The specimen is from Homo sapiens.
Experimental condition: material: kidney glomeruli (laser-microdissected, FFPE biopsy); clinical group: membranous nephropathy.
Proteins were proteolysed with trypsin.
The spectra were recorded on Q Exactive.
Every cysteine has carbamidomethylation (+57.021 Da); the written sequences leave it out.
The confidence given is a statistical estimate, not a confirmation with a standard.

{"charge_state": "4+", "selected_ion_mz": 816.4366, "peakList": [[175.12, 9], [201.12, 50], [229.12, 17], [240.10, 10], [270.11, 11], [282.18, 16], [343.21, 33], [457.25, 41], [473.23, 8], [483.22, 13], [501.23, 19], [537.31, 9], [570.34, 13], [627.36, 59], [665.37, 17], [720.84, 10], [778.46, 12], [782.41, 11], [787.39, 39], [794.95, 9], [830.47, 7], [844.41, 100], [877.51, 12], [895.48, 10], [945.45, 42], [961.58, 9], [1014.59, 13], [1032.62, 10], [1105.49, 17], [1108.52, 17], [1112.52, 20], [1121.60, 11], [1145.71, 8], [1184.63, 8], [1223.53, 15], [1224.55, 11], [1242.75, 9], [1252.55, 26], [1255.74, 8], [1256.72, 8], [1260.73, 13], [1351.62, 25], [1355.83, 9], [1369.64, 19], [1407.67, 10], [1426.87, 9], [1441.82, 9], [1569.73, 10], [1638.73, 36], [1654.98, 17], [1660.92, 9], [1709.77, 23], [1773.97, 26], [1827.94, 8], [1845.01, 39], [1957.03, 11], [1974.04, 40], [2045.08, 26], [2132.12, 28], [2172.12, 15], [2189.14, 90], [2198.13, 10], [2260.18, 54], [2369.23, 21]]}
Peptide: DLGGSAPLAIGLSVALGHLLAIDYTGCGINPAR
Est. probability: 0.99
Molecular formula: C144H236N40O44S | Calculated monoisotopic mass: 3261.7180 Da | Precursor mass error: -0.2 ppm | Explained intensity: 41% | Bonds covered: 17 of 32 | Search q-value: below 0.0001 | From protein: Aquaporin-1 (AQP1, P29972) | Residues: 163-195 | Taxon: Homo sapiens | Measured neutral mass: 3261.717 Da
Peak annotations: 175.12 y1, 201.12 a2, 229.12 b2, 282.18 internal-APL, 343.21 y3, 457.25 y4, 473.23 y9 2+, 483.22 b6-H2O, 501.23 b6, 570.34 y5, 627.36 y6, 782.41 b9, 787.39 y7, 844.41 y8, 895.48 b10, 945.45 y9, 1108.52 y10, 1184.63 y23 2+, 1223.53 y11, 1407.67 y13, 1827.94 y17, 2198.13 y21